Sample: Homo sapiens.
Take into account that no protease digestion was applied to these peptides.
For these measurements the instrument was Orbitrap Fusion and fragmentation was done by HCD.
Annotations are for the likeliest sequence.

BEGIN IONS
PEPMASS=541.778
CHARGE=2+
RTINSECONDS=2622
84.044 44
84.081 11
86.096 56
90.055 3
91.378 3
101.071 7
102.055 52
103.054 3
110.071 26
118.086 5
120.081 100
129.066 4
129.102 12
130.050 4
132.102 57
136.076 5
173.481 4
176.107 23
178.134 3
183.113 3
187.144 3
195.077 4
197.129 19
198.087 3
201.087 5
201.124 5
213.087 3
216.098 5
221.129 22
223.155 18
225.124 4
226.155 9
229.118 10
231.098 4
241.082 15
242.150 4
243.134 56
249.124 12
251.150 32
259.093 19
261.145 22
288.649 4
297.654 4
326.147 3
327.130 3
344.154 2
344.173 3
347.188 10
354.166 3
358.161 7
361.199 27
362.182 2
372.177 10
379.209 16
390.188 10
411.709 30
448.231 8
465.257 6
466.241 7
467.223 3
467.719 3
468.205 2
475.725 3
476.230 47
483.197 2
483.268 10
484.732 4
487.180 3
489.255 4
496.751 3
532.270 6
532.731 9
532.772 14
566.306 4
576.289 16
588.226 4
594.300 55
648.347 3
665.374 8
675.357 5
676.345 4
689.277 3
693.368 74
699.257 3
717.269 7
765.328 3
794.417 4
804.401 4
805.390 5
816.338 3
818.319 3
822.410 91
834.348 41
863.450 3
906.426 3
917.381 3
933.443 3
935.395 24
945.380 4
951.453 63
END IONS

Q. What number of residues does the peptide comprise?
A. It has 9 residues.

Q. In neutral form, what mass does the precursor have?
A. 1081.541 Da, from (m/z − 1.00728) × 2.

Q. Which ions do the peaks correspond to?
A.
84.044	immonium E-H2O
86.096	immonium L/I
101.071	immonium Q
102.055	immonium E
110.071	immonium H
132.102	y1
198.087	internal QS-H2O
201.124	internal VE-CO
216.098	internal QS
223.155	a2
229.118	internal VE
231.098	internal EE-CO
241.082	internal EE-H2O
242.150	internal LQ
243.134	y2-H2O
251.150	b2
259.093	internal EE
261.145	y2
288.649	b5-H2O^2
297.654	b5^2
326.147	internal QSQ-H2O
344.154	internal QSQ
347.188	b6^2
358.161	internal VEE
361.199	b3-H2O
362.182	b3-NH3
372.177	y3-H2O
379.209	b3
390.188	y3
411.709	b7^2
448.231	b4-H2O
466.241	b4
467.223	b8-H2O^2
467.719	b8-NH3^2
476.230	b8^2
489.255	y4
532.772	p-H2O^2
566.306	a5
576.289	b5-H2O
594.300	b5
665.374	a6
675.357	b6-H2O
676.345	b6-NH3
693.368	b6
794.417	a7
804.401	b7-H2O
805.390	b7-NH3
822.410	b7
933.443	b8-H2O
951.453	b8

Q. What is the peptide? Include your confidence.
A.
#1 HLQSQVEEL, probability 99%

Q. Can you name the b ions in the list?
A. b2, b3, b4, b5, b6, b7 and b8.

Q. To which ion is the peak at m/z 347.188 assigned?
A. That peak, m/z 347.188, is b6^2: the first 6 residues (HLQSQV), charge 2+.